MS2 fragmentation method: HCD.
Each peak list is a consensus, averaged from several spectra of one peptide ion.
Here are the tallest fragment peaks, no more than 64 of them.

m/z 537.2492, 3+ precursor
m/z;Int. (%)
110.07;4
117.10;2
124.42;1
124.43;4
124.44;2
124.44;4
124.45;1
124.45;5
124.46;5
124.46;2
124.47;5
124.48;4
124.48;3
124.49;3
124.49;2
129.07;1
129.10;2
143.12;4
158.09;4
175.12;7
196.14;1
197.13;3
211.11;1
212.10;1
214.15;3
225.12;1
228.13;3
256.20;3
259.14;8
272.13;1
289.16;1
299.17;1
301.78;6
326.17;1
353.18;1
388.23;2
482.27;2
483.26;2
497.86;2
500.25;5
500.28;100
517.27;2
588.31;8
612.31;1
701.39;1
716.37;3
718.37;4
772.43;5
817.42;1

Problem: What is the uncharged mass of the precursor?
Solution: 1608.726 Da, from (m/z − 1.00728) × 3.

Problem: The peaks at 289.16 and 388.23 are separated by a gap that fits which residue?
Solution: The residue mass of valine (V) is 99.07, which matches the gap of 99.07.

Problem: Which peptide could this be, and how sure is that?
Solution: QLQQNT(ph)TQAEVNR (prob. 90%); alternatively QLQQNTT(ph)QAEVNR (prob. 10%)
Localization is not certain.

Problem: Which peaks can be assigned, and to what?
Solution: y4 2+ at 259.14 | y5 at 588.31 | y1 at 175.12 | y4-NH3 at 500.25 | y1-NH3 at 158.09 | y6 at 716.37 | a2 at 214.15 | y3 at 388.23 | y4 at 517.27 | y7 at 817.42 | b5 at 612.31 | y2-NH3 at 272.13 | y2 at 289.16 | b2-NH3 at 225.12 | b3-NH3 at 353.18

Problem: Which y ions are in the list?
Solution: y1, y2, y3, y4, y5, y6 and y7.

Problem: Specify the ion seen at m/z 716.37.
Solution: m/z: 716.37 | Ion: y6 | Description: the last 6 residues (QAEVNR), charge 1+